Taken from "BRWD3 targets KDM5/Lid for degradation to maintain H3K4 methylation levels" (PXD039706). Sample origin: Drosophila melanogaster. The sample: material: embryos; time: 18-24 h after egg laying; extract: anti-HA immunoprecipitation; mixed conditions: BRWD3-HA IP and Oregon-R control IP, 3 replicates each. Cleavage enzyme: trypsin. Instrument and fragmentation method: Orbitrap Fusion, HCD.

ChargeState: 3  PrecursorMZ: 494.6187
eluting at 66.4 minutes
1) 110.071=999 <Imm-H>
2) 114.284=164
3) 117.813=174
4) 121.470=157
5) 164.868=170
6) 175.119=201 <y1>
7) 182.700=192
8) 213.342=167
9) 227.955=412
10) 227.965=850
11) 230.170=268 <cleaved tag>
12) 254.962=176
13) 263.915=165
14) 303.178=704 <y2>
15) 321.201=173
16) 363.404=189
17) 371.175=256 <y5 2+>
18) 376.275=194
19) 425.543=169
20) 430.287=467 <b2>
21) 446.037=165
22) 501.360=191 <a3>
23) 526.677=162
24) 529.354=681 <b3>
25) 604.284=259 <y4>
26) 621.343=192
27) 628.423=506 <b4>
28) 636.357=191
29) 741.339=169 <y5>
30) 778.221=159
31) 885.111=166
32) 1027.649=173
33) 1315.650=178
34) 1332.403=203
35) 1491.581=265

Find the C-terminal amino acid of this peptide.
Arginine (R)

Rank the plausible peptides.
(tmt)-VTVVLHWDQR
Reliability: 0.99

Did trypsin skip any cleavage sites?
It has none.

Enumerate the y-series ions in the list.
y1, y2, y4 and y5.

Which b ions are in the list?
b2, b3 and b4.

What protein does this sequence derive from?
DNAation factor-related protein 2, isoform B (Drep2, A8DY77), residues 195 to 204; the same sequence is also encoded elsewhere (other genes: 1).